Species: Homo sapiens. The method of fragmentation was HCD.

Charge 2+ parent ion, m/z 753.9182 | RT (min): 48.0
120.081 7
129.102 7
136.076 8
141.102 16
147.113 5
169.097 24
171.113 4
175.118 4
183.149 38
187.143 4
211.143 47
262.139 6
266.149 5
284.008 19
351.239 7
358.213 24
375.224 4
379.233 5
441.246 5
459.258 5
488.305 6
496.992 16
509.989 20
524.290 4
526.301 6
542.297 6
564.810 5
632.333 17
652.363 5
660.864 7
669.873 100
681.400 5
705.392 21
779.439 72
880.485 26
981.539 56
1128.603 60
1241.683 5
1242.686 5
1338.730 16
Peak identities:
mz,ion
120.08,imm F
129.10,y1-H2O
141.10,a2
147.11,y1
169.10,b2
183.15,internal-PL-CO
211.14,internal-PL
262.14,y2
266.15,b3
351.24,a4
358.21,internal-PLF
375.22,y3
379.23,b4
459.26,internal-PLFT
488.31,y4
526.30,b5
564.81,y10++
660.86,y12-H2O++
669.87,y12++
705.39,y13++
779.44,y7
880.49,y8
981.54,y9
1128.60,y10
1241.68,y11
1242.69,y11 isotope
1338.73,y12
Suggested sequence: PAPLFTTPGHLLDK
Conf.: 0.99
Could also be: nothing close
Mods: none; Calculated mass: 1505.8242 Da; From protein: 2'-5'-oligoadenylate synthase 2 (OAS2, P29728); Position in protein: 337-350; Protein's organism: Homo sapiens; Neutral mass: 1505.822 Da